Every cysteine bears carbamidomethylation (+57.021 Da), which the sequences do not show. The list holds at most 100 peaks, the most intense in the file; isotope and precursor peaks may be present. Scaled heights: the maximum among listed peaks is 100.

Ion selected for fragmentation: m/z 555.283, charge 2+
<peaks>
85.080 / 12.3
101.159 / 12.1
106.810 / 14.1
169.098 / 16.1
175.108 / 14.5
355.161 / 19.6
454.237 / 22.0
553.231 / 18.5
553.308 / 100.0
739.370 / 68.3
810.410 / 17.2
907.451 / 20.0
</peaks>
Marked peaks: y5 = 553.31 | y7 +GE = 739.37 | y8 +A = 810.41 | y9 +P = 907.45 | y9^2+ = 454.24 | a2 = 175.11 | internal-PA = 169.10 | internal-PAGE = 355.16
Proposed peptides:
- TTPAGEPPSPR - 90%
PTMs: none
Molecular formula: C47H76N14O17
Explained intensity: 83%
Bond coverage: 4 of 10
Source protein: Serine/threonine-protein phosphatase (CHLRE_01g050850v5, A0A2K3E839)
Location: 98-108
Order taken from the database: G5-E6, P7-R11

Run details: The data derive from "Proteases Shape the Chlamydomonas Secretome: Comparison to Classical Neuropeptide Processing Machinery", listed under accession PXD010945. The sample derives from Chlamydomonas reinhardtii. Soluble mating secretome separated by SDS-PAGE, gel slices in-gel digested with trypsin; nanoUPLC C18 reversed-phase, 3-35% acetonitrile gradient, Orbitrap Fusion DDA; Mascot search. Experimental condition: material: soluble secretome of mating gametes; extract: SDS-PAGE gel slice, tryptic digest. The digesting enzyme was trypsin. Measurements were performed with Orbitrap Fusion as the instrument.